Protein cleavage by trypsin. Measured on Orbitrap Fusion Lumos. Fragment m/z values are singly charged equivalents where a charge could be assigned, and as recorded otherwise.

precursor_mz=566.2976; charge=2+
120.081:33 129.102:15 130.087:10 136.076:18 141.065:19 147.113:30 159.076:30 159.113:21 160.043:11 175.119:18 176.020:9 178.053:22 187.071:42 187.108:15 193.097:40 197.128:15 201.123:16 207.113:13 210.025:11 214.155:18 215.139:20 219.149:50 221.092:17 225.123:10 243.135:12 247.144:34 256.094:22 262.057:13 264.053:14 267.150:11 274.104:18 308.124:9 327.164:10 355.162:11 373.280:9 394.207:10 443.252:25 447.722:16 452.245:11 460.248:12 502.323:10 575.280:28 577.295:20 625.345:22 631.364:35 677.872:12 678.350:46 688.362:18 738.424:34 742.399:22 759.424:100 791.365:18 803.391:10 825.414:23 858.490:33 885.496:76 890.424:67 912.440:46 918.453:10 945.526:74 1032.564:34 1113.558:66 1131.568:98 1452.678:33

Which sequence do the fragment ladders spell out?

With a charge of 2+, the precursor at m/z 566.2976 amounts to 1130.581 Da as a neutral molecule.

With water plus a proton (19.018) as the starting point, the y ladder from the C-terminus reads:
y1 147.113: +128.095 = K
y3 373.280: +226.167 = perhaps L/I + L/I
y4 502.323: +129.043 = E
y5 631.364: +129.041 = E
y6 759.424: +128.060 = Q
y7 858.490: +99.066 = V
y8 945.526: +87.036 = S
From the final y ion to the full peptide (MH+): 186.06 = a gap that could be W, or A + D, or E + G

In the b series, reading runs from the N-terminus and begins at a proton (1.007):
b? 187.071: +186.064 = a gap that could be W, or A + D, or E + G
b? 274.104: +87.033 = S

These steps get as far as <186.064>SVQEE<226.167>K, leaving the gaps open.

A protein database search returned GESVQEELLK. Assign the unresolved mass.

Gap 186.064 -> GE (186.064)
Gap 226.167 -> LL (226.168)
The whole peptide comes to 1130.582 Da, against 1130.581 measured.

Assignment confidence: 0.99
Peak labels:
* 129.102 = y1-H2O
* 130.087 = y1-NH3
* 147.113 = y1
* 159.076 = a2
* 187.071 = b2
* 256.094 = b3-H2O
* 274.104 = b3
* 355.162 = b4-H2O
* 373.280 = y3
* 502.323 = y4
* 631.364 = y5
* 742.399 = y6-NH3
* 759.424 = y6
* 858.490 = y7
* 945.526 = y8